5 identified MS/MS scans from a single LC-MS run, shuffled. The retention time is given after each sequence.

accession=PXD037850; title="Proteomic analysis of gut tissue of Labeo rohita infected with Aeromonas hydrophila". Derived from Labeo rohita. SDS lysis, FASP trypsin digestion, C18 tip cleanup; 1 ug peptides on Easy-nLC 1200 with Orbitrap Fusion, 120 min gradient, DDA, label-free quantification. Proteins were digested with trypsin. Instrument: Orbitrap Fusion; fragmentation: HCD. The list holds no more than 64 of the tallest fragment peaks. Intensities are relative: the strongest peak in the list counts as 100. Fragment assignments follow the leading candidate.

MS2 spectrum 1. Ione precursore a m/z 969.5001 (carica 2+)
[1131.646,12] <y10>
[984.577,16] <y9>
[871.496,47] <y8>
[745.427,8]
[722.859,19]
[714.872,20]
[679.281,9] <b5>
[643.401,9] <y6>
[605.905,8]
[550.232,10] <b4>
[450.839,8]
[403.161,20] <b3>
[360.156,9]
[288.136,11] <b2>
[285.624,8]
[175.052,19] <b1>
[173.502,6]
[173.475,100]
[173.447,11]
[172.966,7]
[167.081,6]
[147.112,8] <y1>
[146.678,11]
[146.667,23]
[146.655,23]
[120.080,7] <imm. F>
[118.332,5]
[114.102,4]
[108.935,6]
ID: (+43.01)-MLDFEQFLPMLQAIAK
Conf.: 0.90
tR = 114.2 min

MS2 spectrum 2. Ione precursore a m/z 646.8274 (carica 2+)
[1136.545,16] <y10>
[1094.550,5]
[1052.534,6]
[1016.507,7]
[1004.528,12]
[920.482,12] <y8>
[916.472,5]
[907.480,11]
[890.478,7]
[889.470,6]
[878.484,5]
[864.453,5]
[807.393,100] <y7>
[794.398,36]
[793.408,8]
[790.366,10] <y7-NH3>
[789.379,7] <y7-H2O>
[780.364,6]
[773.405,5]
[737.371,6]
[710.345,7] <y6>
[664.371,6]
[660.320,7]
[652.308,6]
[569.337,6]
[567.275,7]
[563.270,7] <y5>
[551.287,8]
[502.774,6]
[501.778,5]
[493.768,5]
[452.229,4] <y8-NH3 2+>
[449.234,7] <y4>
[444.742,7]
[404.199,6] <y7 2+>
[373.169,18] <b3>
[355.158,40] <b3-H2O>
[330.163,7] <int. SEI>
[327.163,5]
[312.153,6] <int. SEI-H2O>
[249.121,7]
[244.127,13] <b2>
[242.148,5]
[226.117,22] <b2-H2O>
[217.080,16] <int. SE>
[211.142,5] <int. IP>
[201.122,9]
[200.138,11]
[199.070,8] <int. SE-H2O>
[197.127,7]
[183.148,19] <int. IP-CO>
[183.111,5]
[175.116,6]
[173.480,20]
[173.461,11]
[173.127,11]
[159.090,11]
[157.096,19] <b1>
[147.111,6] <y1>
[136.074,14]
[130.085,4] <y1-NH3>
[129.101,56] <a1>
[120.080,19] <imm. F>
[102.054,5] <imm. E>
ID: (+43.01)-ISEIPFNSTNK
Conf.: 0.90
tR = 78.7 min

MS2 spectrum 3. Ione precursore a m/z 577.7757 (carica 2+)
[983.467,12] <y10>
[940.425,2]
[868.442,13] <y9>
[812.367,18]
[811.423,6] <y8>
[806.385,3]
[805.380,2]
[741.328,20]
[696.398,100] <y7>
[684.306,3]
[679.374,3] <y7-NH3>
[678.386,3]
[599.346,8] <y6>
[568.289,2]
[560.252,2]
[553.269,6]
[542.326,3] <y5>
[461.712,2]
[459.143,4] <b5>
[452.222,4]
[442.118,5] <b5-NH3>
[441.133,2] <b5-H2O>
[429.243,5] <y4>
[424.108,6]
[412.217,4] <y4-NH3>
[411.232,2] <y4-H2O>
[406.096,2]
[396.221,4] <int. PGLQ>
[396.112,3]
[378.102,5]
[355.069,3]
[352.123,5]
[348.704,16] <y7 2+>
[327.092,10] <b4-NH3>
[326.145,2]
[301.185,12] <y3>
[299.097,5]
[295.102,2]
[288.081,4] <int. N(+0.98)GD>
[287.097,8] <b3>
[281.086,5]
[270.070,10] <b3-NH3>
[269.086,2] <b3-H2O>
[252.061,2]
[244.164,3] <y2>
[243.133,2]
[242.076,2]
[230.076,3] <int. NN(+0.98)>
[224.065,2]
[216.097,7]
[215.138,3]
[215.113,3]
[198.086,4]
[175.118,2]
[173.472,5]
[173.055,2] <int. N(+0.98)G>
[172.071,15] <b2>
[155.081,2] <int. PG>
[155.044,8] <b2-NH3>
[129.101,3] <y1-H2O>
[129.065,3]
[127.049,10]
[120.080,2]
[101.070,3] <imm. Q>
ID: GNN(+0.98)GDPGLQGPK
Conf.: 0.99
tR = 29.1 min

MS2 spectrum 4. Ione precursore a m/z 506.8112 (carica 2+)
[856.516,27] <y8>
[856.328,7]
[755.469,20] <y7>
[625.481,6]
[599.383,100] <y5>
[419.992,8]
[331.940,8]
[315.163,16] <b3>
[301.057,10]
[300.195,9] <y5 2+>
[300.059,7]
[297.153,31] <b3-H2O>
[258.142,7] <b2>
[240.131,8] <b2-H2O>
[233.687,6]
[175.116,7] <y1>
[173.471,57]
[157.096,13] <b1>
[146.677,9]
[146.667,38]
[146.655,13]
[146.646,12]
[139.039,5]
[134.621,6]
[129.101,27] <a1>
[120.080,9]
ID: (+43.01)-LTGVPTLLR
Conf.: 0.90
tR = 92.9 min

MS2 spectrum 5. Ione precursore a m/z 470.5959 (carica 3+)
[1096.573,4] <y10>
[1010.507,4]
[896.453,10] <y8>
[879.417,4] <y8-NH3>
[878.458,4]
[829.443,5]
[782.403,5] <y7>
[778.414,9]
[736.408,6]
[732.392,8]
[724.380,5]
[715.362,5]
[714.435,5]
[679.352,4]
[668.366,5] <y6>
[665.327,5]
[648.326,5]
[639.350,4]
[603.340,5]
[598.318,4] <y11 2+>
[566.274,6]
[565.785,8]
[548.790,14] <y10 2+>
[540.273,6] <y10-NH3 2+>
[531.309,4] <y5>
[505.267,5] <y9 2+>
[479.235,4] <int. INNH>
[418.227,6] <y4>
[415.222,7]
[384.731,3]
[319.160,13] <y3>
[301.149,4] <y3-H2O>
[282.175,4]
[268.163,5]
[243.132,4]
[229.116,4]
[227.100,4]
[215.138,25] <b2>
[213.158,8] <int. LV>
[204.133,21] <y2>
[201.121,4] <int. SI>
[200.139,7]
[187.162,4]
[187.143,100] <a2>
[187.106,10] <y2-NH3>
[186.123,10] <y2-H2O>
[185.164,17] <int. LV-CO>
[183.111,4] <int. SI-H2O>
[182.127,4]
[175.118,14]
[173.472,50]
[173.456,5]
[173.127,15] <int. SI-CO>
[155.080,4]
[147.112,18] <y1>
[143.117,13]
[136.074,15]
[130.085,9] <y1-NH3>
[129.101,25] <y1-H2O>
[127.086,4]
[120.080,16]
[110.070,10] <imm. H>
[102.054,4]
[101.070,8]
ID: TLVSINNHLVN(+0.98)GK
Conf.: 0.99
tR = 48.6 min